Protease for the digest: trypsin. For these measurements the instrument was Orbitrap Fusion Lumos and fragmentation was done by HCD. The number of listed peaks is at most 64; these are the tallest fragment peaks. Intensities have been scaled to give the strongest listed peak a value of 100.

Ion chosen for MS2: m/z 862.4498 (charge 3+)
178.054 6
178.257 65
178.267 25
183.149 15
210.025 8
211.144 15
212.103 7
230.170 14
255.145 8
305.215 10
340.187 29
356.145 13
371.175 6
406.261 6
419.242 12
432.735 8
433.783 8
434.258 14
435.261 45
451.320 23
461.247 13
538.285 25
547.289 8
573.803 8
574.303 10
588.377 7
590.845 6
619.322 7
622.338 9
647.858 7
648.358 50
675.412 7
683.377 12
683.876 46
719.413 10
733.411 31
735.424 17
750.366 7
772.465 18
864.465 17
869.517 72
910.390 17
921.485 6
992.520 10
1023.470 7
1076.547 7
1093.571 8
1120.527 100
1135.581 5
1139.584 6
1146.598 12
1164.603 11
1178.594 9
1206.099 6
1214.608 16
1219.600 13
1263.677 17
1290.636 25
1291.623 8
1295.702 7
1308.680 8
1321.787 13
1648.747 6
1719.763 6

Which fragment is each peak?
419.242: y3 +FPR; 619.322: y5 +AE; 750.366: y6 +M; 910.390: y7 +C[Carbamidomethyl]; 1023.470: y8 +L; 1120.527: y9 +P; 1219.600: y10 +V; 1290.636: y11 +A; 1648.747: y14 +NED; 1076.547: y16^2 +K[TMTpro]A; 434.258: b1 +[TMTpro]-E; 433.783: b2^2 +K[TMTpro]; 590.845: b5^2 +ANE; 1295.702: b6 +D; 648.358: b6^2; 683.876: b7^2 +A; 733.411: b8^2 +V; 255.145: y2-17; 406.261: a1; 371.175: internal-PLC[Carbamidomethyl]; 305.215: cleaved tag

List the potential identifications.
[TMTpro]-EK[TMTpro]ANEDAVPLC[Carbamidomethyl]MAEFPR
ID confidence: high